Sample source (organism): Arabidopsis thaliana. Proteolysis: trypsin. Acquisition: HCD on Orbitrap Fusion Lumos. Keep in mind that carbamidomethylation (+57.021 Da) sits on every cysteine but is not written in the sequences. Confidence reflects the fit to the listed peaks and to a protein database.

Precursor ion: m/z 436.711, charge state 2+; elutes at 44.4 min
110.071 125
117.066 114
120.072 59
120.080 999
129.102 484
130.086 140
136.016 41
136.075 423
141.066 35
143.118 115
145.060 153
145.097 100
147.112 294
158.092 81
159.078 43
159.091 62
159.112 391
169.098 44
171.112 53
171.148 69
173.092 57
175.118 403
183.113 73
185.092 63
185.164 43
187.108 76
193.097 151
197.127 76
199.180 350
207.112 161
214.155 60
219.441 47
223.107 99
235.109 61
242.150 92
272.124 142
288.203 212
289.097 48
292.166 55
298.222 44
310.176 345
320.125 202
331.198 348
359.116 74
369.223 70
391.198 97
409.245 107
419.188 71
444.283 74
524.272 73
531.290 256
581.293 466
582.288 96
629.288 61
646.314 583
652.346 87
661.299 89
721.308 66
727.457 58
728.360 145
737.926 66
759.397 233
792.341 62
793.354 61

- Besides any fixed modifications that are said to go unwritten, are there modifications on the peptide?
  The answer is no.

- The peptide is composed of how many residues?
  Number of residues: 8.

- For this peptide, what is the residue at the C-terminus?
  The residue is lysine (K).

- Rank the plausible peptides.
  GSFGDVYK (0.99)

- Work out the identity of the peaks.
  117.066 (a2) | 120.080 (Imm-F) | 129.102 (y1-H2O) | 130.086 (y1-NH3) | 136.075 (Imm-Y) | 145.060 (b2) | 147.112 (y1) | 272.124 (int. GDV) | 292.166 (y2-H2O) | 310.176 (y2) | 320.125 (int. FGD) | 409.245 (y3) | 524.272 (y4) | 581.293 (y5) | 728.360 (y6)

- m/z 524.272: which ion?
  The ion y4 accounts for m/z 524.272: the last 4 residues (DVYK), charge 1+.